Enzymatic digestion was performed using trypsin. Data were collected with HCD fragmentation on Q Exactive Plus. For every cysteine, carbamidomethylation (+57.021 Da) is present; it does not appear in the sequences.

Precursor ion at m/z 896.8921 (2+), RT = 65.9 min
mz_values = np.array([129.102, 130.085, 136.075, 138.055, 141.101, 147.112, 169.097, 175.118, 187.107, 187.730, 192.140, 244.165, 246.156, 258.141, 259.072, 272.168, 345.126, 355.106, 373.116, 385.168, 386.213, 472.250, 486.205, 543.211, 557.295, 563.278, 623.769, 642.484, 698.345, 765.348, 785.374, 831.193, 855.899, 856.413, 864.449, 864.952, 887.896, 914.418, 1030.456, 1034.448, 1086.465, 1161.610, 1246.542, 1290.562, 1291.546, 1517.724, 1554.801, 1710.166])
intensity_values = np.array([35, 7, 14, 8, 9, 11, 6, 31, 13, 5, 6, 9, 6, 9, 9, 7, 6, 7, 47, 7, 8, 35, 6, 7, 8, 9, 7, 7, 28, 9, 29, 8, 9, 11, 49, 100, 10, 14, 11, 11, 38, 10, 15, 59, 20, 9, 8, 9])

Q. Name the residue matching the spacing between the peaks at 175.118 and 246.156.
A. The gap is 71.038, which matches alanine (A), residue mass 71.037.

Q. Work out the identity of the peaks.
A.
* 1290.562 = y12
* 373.116 = b3-17
* 1086.465 = y10
* 472.250 = y4
* 175.118 = y1
* 785.374 = y7
* 698.345 = y6
* 914.418 = y8
* 887.896 = precursor-18^2+
* 259.072 = b2-17
* 246.156 = y2
* 486.205 = b4-17

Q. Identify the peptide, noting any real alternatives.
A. QM[Oxidation]NLGFGDESPEPEAR, 99%